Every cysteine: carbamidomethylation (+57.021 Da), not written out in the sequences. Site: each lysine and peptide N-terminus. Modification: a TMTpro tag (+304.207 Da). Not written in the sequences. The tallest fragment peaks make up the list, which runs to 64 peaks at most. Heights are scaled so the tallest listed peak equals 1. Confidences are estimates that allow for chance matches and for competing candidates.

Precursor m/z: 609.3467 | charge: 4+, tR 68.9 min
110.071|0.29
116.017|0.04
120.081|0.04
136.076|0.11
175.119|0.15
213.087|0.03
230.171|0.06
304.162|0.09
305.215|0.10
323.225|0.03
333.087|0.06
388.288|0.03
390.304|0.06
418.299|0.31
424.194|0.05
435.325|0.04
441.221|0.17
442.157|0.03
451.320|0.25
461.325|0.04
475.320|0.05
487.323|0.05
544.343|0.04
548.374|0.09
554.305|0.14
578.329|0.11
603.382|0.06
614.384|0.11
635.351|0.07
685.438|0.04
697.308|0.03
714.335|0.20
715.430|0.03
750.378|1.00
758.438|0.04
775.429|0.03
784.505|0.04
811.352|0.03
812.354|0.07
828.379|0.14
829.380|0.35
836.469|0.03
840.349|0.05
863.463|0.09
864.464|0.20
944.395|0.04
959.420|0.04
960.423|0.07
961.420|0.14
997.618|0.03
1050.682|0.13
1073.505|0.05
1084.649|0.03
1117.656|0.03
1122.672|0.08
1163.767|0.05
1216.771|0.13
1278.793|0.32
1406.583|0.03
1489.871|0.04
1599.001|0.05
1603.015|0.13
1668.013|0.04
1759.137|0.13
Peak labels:
| m/z | ion |
|---|---|
| 451.320 | y1 |
| 614.384 | y2 |
| 715.430 | y3 |
| 461.325 | b3++ |
| 1050.682 | b4 |
| 1163.767 | b5 |
| 1278.793 | b6 |
| 136.076 | imm(Y) |
| 305.215 | tag ion |
What it could be:
  KALELDPDNDTYK - 0.99
PTMs: only the fixed ones; Elemental formula: C90[13C]21H179N19[15N]6O34; Precursor mass error: +0.2 ppm; Backbone bonds with an ion: 7 of 12; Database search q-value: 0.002; Precursor neutral mass: 2433.358 Da; Residues whose order the peaks leave open: K1-L3, P7-D10
Likely interfering peptide: LCGDLMNCLHER, charge 3, m/z 607.96; its peaks: y1 175.119, y2 304.162, y3 441.221, y4 554.305, b2 578.329, b3 635.351, y5 714.335, b4 750.378, y6 828.379, b5 863.463, y7 959.420

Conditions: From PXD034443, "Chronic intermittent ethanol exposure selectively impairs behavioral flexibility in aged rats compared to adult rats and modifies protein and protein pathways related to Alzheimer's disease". Source organism: Rattus norvegicus. The sample was digested using trypsin. For these measurements the instrument was Q Exactive HF.